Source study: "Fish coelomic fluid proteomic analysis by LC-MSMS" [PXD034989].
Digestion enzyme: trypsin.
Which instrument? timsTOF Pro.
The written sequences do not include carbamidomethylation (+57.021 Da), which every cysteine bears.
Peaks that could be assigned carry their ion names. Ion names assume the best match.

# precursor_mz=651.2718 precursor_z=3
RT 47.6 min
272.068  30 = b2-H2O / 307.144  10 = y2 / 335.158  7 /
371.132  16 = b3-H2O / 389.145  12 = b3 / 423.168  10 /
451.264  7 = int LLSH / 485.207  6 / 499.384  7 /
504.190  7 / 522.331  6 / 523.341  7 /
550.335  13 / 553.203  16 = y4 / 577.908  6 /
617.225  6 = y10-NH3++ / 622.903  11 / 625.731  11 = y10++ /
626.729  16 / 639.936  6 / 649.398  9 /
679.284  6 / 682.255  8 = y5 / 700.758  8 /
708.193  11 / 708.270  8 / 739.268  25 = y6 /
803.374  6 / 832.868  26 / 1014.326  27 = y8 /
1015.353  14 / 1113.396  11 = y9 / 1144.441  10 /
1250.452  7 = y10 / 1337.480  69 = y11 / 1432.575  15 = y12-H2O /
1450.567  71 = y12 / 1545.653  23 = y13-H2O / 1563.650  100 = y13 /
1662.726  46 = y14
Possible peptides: {"ECVLLSHVCDGEMDCK": "99%"}
Molecular formula: C77H126N22O29S4
Monoisotopic mass: 1950.7944 Da
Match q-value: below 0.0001
Protein: Low-density lipoprotein receptor-related protein 2-like (LOC113109438, A0A6P6Q6J1)
Location: 1609-1624
Neutral mass: 1950.794 Da
Order not fixed by the main ion series: E1-C2, C9-D10, M13-D14, C15-K16